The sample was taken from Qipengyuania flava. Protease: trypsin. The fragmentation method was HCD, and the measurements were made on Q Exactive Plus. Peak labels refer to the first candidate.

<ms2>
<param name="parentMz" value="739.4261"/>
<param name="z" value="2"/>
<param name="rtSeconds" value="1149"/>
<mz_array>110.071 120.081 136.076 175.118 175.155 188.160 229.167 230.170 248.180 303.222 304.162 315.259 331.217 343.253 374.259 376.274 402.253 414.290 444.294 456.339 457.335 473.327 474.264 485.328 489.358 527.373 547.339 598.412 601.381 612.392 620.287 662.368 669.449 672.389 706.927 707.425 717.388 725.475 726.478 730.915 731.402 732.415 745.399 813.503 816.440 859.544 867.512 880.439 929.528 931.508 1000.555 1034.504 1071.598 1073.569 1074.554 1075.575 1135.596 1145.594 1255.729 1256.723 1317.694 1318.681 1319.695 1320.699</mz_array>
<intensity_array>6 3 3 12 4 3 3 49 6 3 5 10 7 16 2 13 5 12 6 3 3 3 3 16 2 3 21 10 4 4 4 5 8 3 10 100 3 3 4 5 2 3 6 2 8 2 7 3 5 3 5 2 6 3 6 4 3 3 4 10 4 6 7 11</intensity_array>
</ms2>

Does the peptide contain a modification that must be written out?
Yes, specifically a TMT 6/10/11-plex tag on the N-terminus, oxidation on M6 and a TMT 6/10/11-plex tag on K10.

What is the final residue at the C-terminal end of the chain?
That is lysine (K).

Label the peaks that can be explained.
m/z 707.425: p-CH4SO++
m/z 230.170: whole tag
m/z 547.339: y3+
m/z 343.253: b1+
m/z 485.328: b3+
m/z 376.274: y1+
m/z 414.290: b2+
m/z 598.412: b4+
m/z 315.259: a1+
m/z 669.449: b5+
m/z 816.440: y6-CH4SO+
m/z 867.512: b7-CH4SO+
m/z 1071.598: y9-CH4SO+
m/z 745.399: y5-CH4SO+
m/z 730.915: p-NH3++
m/z 662.368: y4+
m/z 1000.555: y8-CH4SO+
m/z 929.528: y7-CH4SO+
m/z 457.335: a3+
m/z 1135.596: y9+
m/z 880.439: y6+
m/z 931.508: b7+

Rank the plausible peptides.
[+229.1629]-LAALAM[+15.9949]DGNK[+229.1629] (0.99)